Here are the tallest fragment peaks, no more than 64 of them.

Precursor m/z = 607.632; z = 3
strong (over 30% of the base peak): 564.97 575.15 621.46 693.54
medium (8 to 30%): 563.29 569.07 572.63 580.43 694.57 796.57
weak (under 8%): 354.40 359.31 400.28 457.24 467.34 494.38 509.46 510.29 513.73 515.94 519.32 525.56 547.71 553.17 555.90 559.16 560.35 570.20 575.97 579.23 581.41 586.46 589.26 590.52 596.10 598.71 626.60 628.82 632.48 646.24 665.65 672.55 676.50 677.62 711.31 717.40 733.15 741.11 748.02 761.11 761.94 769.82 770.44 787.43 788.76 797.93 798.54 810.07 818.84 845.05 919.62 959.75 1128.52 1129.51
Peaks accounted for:
y(3) +DS[Phospho]R	457.24
y(5) +FI	717.40
y(9)	1128.52
y(9)^2	564.97
y(10)^2 +I	621.46
y(14)^2	797.93
b(5)	509.46
b(6) +A	580.43
b(7) +I	693.54
b(9) +PE	919.62
y(8)-H3PO4^2	467.34
y(9)-H3PO4^2	515.94
y(10)-H3PO4^2	572.63
b(6)-NH3	563.29
b(7)-NH3	676.50
prec-H3PO4^3	575.15
b(6) iso1	581.41
b(7)-NH3 iso1	677.62
b(7) iso1	694.57
y(9) iso1	1129.51
Proposed peptide: ILNPAAIPEGQFIDS[Phospho]R - strong, 90%
Mods: phosphorylation on S15
Calculated monoisotopic mass: 1819.8870 Da
Cleavages seen: 7 of 15
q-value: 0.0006
Precursor neutral mass: 1819.874 Da
Order not shown by the fragments: N3-A5, P8-E9, G10-Q11, F12-I13, D14-R16

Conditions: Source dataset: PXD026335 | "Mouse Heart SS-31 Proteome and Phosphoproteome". Sample source (organism): Mus musculus. Conditions of this sample: material: heart; extract: phosphopeptide enrichment (Fe-IMAC); method: LTQ Orbitrap Velos, CID ion trap MS/MS. The digestion used trypsin. The fragmentation method was CID. Fragment masses are of low resolution, good to about 0.5 m/z.